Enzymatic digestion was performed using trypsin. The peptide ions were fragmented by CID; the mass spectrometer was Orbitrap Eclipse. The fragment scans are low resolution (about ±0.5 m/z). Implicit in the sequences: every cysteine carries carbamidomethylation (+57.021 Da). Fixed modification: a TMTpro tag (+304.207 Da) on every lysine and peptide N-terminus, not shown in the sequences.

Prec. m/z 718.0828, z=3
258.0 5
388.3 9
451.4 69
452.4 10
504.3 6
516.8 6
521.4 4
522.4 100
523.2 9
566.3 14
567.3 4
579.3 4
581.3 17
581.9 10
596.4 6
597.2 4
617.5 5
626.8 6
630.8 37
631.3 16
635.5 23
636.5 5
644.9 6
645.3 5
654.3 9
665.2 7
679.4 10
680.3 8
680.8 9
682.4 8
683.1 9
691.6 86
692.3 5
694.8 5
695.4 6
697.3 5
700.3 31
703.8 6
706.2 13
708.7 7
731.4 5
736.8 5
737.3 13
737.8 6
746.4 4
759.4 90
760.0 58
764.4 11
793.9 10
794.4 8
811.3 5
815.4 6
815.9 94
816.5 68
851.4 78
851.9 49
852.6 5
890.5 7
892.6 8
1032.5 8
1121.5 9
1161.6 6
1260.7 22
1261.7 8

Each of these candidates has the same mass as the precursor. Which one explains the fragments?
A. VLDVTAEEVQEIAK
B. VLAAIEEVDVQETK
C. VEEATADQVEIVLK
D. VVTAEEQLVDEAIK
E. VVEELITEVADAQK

VLDVTAEEVQEIAK, listed as A. Matched b and y fragment ions: 9 for A, 2 for B, 3 for C, 3 for D and 2 for E.

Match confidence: 99%
Explained peaks:
451.4,y1
452.4,y1 iso1
504.3,y2-H2O
516.8,b7 2+
522.4,y2
523.2,y2 iso1
581.3,b8 2+
617.5,y3-H2O
630.8,b9 2+
635.5,y3
636.5,y3 iso1
694.8,b10 2+
731.4,b4
746.4,y4-H2O
759.4,b11 2+
764.4,y4
815.9,b12 2+
851.4,b13 2+
892.6,y5
1032.5,b7
1161.6,b8
1260.7,b9
1261.7,b9 iso1